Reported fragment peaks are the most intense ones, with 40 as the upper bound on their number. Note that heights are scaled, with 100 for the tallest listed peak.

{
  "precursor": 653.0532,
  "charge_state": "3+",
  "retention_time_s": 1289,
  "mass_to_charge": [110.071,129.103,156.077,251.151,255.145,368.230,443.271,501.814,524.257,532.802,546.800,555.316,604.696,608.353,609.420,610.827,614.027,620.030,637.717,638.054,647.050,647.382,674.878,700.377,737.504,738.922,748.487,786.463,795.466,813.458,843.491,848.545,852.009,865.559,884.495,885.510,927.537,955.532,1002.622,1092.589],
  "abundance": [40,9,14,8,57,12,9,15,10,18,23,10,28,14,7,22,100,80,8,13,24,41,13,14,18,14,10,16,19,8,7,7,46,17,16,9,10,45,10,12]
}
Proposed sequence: KRAQSELAAHQKKILHV
Certainty: 99%
Alternatives: none found
Calculated mass: 1956.1381 Da; Cleavages seen: 10 of 16; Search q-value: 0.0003; Protein: Proteasome subunit alpha type-1 (PSMA1, P25786); Protein positions: 50-66; Neutral mass: 1956.138 Da
Fragment annotation: 255.145 = y2; 368.230 = y3; 737.504 = y6; 865.559 = y7; 1002.622 = y8; 501.814 = y8²⁺; 700.377 = b6; 813.458 = b7; 884.495 = b8; 955.532 = b9; 1092.589 = b10; 546.800 = b10²⁺; 610.827 = b11²⁺; 674.878 = b12²⁺; 738.922 = b13²⁺; 795.466 = b14²⁺; 852.009 = b15²⁺; 786.463 = b14-H2O²⁺; 843.491 = b15-NH3²⁺; 927.537 = a9; 647.050 = precursor-H2O³⁺; 647.382 = precursor-NH3³⁺; 251.151 = int LH; 110.071 = imm. H

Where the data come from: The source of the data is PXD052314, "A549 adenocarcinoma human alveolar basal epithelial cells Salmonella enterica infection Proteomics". Species listed for the study: Escherichia coli and Homo sapiens. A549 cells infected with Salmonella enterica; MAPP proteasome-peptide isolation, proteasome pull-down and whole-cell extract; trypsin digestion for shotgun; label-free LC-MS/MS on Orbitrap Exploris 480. Protease digestion: not performed. Acquired on Orbitrap Exploris 480 with HCD.